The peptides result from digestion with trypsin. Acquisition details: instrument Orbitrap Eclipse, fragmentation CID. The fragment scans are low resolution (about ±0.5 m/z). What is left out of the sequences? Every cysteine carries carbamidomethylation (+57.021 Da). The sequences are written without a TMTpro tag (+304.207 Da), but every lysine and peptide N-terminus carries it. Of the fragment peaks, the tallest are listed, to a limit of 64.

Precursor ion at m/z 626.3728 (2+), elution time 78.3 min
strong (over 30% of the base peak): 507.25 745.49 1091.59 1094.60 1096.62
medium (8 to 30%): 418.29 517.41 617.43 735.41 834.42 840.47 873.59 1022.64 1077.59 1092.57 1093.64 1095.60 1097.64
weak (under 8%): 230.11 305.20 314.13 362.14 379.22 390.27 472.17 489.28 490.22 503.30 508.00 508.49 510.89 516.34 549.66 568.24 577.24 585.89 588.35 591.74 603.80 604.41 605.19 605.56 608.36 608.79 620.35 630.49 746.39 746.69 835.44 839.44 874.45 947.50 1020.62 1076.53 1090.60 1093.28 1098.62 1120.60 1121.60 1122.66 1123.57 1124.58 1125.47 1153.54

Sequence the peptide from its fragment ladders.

With a charge of 2+, the precursor at m/z 626.3728 amounts to 1250.731 Da as a neutral molecule.

Reading the y ions from the C-terminus, with water plus a proton (19.018) as the start:
y ion 379.22: +360.20 = a gap, left open
y ion 507.25: +128.03 = Q
y ion 735.41: +228.16 = a mass that would fit D + L/I, or E + V, or M + P, or N + N
y ion 834.42: +99.01 = V
From the last y ion up to MH+: 417.32 = L/I with the terminal +304.21

From a start of one proton (1.007), the b ions read from the N-terminal end:
b1 418.29: +417.28 = L/I with the terminal +304.21
b2 517.41: +99.12 = V
b3 630.49: +113.08 = L/I
b4 745.49: +115.00 = D
b5 873.59: +128.10 = Q
b6 1020.62: +147.03 = F
b7 1077.59: +56.97 = G
From the final b ion to the whole peptide (MH+ minus water): 156.14 = R

The peptide that matches is LVLDQFGR, with a calculated mass of 1250.731 Da. The mass differences alone cannot distinguish L from I.

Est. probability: 0.99
Annotation:
745.49 → b4
507.25 → y4
834.42 → y7
418.29 → b1
517.41 → b2
873.59 → b5
735.41 → y6
617.43 → precursor-H2O²⁺
1077.59 → b7
1020.62 → b6
630.49 → b3
390.27 → a1
746.39 → b4 13C
605.19 → y5-NH3
362.14 → y3-NH3
874.45 → b5 13C
835.44 → y7 13C
379.22 → y3